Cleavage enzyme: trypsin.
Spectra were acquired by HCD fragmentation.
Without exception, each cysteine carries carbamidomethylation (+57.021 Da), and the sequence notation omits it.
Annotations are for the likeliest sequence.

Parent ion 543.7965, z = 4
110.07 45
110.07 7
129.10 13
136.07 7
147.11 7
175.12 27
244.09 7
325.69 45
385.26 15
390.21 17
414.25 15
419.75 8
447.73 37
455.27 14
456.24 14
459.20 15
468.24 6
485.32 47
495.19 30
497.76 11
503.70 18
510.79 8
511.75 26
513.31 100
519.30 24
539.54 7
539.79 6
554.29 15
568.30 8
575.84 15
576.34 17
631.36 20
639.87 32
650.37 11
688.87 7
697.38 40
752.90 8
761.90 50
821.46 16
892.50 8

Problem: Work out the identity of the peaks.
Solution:
mz,ion
175.12,y1
385.26,y3
419.75,y7++
455.27,y8++
519.30,y9++
575.84,y10++
639.87,y11++
697.38,y12++
761.90,y13++
414.25,b4
513.31,b5
650.37,b6
325.69,b6++
390.21,b7++
447.73,b8++
511.75,b9++
568.30,b10++
821.46,y7-NH3
892.50,y8-NH3
510.79,y9-NH3++
631.36,y11-NH3++
688.87,y12-NH3++
752.90,y13-H2O++
485.32,a5
539.54,parent-NH3++++
244.09,internal DQ
110.07,Imm-H
539.79,parent-NH3++++ isotope
576.34,y10++ isotope

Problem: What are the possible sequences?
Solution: RAVSVHEDQLQAPAERPLR
Est. probability: 99%
Also possible: n/a

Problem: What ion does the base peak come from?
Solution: m/z 513.31 is due to b5, that is, the first 5 residues (RAVSV), charge 1+.

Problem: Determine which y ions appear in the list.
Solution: y1, y3, y7, y8, y9, y10, y11, y12 and y13.

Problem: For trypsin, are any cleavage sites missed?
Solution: Uncut after R1; total 1.